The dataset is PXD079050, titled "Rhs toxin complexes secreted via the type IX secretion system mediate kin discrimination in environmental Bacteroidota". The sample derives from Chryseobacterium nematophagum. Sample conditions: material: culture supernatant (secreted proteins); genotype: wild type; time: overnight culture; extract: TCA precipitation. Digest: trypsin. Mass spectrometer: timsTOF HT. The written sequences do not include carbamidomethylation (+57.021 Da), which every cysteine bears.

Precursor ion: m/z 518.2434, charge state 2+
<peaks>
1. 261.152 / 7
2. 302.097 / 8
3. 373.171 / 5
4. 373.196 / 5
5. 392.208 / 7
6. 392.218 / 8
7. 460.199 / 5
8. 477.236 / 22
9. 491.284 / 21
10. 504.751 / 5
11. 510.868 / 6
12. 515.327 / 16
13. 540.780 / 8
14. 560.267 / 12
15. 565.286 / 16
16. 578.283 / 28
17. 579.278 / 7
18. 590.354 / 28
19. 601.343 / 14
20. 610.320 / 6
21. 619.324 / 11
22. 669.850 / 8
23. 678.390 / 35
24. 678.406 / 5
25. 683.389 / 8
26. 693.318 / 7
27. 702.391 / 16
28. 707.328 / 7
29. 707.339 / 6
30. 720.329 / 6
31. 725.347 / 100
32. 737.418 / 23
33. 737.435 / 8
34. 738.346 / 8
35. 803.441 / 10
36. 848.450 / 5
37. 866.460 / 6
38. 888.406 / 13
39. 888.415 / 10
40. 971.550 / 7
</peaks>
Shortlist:
1. FYFTSENK | 99%
PTMs: none | Calculated monoisotopic mass: 1034.4709 Da | Bond coverage: 5 of 7 | Observed mass: 1034.472 Da
Ions assigned: 261.152 y2 | 373.171 y3-NH3 | 460.199 y4-NH3 | 477.236 y4 | 560.267 y5-H2O | 578.283 y5 | 707.339 y6-H2O | 725.347 y6 | 888.406 y7